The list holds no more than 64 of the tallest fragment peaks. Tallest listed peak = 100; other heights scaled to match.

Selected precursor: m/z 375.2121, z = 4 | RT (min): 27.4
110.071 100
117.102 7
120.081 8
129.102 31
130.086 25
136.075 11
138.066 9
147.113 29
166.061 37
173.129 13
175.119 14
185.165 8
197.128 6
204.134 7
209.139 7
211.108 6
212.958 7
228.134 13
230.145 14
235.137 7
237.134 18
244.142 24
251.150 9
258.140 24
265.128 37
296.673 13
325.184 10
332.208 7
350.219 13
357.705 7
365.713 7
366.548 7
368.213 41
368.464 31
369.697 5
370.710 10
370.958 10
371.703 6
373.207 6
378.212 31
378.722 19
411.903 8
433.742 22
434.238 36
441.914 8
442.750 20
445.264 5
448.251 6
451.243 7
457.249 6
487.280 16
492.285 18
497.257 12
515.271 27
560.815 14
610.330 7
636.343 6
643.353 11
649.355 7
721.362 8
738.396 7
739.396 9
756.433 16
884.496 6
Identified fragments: 147.11 -> y1 +K, 373.21 -> y3 +PE, 643.35 -> y5 +NR, 756.43 -> y6 +L, 378.72 -> y6(2+), 884.50 -> y7 +Q, 442.75 -> y7(2+), 492.29 -> y8(2+) +V, 560.82 -> y9(2+) +H, 411.90 -> y10(3+) +L, 166.06 -> b1 +(+27.99)-H, 265.13 -> b2 +V, 378.21 -> b3 +L, 515.27 -> b4 +H, 258.14 -> b4(2+), 371.70 -> b6(2+) +VQ, 451.24 -> b11(3+), 129.10 -> y1-H2O, 130.09 -> y1-NH3, 433.74 -> y7-H2O(2+), 434.24 -> y7-NH3(2+), 497.26 -> b4-H2O, 138.07 -> a1, 237.13 -> a2, 350.22 -> a3, 487.28 -> a4, 370.71 -> precursor-H2O(4+), 370.96 -> precursor-NH3(4+), 228.13 -> internal-VQ, 251.15 -> internal-LH, 110.07 -> immonium H
Call: (+27.99)-HVLHVQLNRPEK (0.80)
Observed mass: 1496.819 Da

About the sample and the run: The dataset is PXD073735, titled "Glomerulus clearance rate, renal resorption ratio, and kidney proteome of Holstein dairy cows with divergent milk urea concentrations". Sample from Bos taurus. Conditions of this sample: strain: German Holstein; material: kidney cortex and medulla; medium: total mixed ration, 15% crude protein. Proteins were proteolysed with trypsin. The experiment used Q Exactive HF as its mass spectrometer.